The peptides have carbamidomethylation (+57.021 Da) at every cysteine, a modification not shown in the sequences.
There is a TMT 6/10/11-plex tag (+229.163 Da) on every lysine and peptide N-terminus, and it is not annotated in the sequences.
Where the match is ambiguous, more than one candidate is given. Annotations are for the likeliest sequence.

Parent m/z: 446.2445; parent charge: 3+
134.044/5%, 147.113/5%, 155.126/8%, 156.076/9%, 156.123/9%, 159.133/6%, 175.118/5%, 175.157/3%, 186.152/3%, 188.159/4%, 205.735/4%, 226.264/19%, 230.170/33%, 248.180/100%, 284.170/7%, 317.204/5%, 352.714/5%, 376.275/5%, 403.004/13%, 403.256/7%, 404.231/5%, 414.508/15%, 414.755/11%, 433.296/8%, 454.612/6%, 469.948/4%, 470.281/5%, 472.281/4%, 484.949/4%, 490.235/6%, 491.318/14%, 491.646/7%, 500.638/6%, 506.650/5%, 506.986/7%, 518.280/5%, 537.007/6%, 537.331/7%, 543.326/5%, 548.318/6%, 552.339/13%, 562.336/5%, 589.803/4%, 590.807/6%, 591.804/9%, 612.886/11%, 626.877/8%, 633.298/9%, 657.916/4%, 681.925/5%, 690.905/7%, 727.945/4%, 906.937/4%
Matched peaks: {"230.170": "cleaved tag", "317.204": "b1", "352.714": "y4²⁺", "376.275": "y1", "404.231": "b2", "433.296": "y2", "518.280": "b3", "548.318": "y3", "633.298": "b4"}
Best hit: SSNDRDGK (confidence 90%)
Chemical formula: C48[13C]8H95N15[15N]2O20
Calculated mass: 1335.7148 Da
Intensity explained: 17%
Cleavages seen: 7 of 7
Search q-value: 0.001
Measured neutral mass: 1335.712 Da

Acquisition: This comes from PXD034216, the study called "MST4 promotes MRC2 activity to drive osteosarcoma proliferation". Organism(s): Homo sapiens. Conditions of this sample: strain: SaOS-2; material: osteosarcoma cells; tmt mix: MST4 overexpression and empty vector control, three replicates each. Proteins were digested with trypsin. Instrument = Orbitrap Fusion; fragmentation = HCD.